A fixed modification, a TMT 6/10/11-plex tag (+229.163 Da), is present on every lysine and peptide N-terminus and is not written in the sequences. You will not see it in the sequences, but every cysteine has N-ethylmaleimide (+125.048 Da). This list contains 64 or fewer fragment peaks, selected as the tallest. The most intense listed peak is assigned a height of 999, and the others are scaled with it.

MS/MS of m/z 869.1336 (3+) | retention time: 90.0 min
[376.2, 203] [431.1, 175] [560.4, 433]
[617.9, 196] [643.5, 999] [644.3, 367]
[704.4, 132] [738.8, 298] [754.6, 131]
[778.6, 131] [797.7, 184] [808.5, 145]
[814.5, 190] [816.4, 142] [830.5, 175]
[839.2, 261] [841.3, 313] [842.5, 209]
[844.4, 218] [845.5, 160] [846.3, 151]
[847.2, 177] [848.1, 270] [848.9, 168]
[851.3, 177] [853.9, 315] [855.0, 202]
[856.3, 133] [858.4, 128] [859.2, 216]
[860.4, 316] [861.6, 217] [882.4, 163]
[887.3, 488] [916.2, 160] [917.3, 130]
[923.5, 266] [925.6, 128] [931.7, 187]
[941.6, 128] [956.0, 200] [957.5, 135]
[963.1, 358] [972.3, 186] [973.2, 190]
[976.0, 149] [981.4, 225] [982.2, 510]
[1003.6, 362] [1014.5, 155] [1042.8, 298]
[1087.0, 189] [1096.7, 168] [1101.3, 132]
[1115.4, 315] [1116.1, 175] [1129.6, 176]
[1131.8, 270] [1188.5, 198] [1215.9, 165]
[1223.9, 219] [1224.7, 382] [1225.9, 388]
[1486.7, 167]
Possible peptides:
#1 LAWLEASEIEDEEEKISR: 99%
Theoretical neutral mass: 2604.3689 Da; Share of listed intensity explained: 22%; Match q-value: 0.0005; Protein match: Arf-GAP with Rho-GAP domain, ANK repeat and PH domain-containing protein 1 (Arap1, Q4LDD4); Observed mass: 2604.379 Da; Residues whose order the peaks leave open: L1-A2, L4-E5, S7-E8, I9-E10, E13-K15, I16-R18
Peak assignments: y7 2+ = 560.4, y8 2+ = 617.9, y10 2+ = 738.8, b12 2+ = 808.5, a5 = 814.5, y5-NH3 = 844.4, y12 2+ = 847.2, y13 2+ = 882.4, y15 2+ = 1003.6, y16 2+ = 1096.7, b15 2+ = 1116.1, b8 = 1129.6, b9-H2O = 1224.7, b11 = 1486.7

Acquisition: This one is from Mus musculus. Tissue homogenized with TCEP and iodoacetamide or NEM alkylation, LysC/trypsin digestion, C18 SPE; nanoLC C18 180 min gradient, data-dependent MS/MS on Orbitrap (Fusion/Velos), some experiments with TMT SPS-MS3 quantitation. Digested with trypsin. How were the spectra acquired? On LTQ Orbitrap Velos, using CID. Fragments were measured at unit resolution, so match them within 0.5 m/z.